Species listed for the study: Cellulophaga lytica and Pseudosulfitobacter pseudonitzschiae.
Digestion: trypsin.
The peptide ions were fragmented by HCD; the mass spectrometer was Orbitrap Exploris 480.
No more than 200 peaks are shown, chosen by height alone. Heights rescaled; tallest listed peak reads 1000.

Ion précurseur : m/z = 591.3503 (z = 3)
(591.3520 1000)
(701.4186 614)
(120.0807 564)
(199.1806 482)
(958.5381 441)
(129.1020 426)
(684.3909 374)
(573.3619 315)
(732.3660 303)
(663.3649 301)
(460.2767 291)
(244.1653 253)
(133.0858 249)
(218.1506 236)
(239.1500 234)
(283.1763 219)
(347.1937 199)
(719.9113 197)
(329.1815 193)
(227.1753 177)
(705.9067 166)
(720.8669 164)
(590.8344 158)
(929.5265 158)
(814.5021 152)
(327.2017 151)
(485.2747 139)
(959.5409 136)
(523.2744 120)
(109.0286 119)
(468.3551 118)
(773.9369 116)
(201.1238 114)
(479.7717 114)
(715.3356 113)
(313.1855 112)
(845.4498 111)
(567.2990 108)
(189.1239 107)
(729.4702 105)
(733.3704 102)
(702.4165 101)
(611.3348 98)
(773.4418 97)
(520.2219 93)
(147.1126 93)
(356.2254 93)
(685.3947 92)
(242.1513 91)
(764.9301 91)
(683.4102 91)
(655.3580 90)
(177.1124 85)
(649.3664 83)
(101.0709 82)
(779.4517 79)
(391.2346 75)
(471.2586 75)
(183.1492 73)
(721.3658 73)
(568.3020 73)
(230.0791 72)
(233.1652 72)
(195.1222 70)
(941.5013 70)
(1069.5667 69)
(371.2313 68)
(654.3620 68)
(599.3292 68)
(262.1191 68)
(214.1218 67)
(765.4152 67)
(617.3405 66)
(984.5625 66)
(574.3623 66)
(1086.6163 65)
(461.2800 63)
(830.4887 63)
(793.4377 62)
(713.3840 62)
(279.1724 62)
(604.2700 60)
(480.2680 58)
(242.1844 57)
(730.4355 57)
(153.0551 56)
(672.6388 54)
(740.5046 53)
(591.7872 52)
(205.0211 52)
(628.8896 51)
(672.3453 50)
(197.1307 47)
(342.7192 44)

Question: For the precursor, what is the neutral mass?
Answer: (m/z − 1.00728) × 3 = 1771.029 Da.

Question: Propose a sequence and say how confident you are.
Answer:
1. LIKINFNDIQLIEAK - 99%

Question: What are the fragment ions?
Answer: 591.35 prec³⁺; 701.42 y6; 120.08 Imm-F; 199.18 a2; 958.54 b8; 129.10 y1-H2O; 684.39 y6-NH3; 573.36 y5; 460.28 y4; 218.15 y2; 347.19 y3; 329.18 y3-H2O; 227.18 b2; 929.53 y8; 814.50 y7; 959.54 b8 M+1; 468.36 b4; 773.94 y13²⁺ M+1; 201.12 y2-NH3; 479.77 b8²⁺; 729.47 b6; 702.42 y6 M+1; 773.44 y13²⁺; 147.11 y1; 685.39 y6-NH3 M+1; 242.15 IQ internal; 764.93 y13-NH3²⁺; 683.41 y6-H2O; 101.07 Imm-Q; 471.26 b8-NH3²⁺; 230.08 ND internal; 941.50 b8-NH3; 262.12 NF internal; 574.36 y5 M+1; 461.28 y4 M+1; 242.18 IK internal

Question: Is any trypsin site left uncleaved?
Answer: The peptide has 1, after K3.

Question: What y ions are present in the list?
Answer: y1, y2, y3, y4, y5, y6, y7, y8 and y13.

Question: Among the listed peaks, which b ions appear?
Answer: b2, b4, b6 and b8.